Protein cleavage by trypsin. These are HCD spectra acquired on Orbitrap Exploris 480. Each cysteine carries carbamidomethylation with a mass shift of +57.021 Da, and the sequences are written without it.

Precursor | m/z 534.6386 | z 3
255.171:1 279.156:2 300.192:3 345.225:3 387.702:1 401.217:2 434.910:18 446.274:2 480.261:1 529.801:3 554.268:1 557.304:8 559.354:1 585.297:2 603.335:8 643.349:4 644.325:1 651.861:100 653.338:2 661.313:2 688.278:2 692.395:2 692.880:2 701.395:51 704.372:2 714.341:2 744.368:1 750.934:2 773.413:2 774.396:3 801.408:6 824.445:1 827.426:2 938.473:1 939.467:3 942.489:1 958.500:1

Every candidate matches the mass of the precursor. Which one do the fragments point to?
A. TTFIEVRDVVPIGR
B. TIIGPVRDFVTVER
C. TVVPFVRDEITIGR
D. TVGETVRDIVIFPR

C

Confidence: firm, 99%
Ion assignments: b3+ (300.192) | y3+ (345.225) | y11+++ (434.910) | y4+ (446.274) | y8++ (480.261) | y9++ (529.801) | y5+ (559.354) | y10++ (603.335) | y11-NH3++ (643.349) | y11++ (651.861) | y12-H2O++ (692.395) | y12-NH3++ (692.880) | y12++ (701.395) | int(PFVRDE) (744.368) | y13++ (750.934)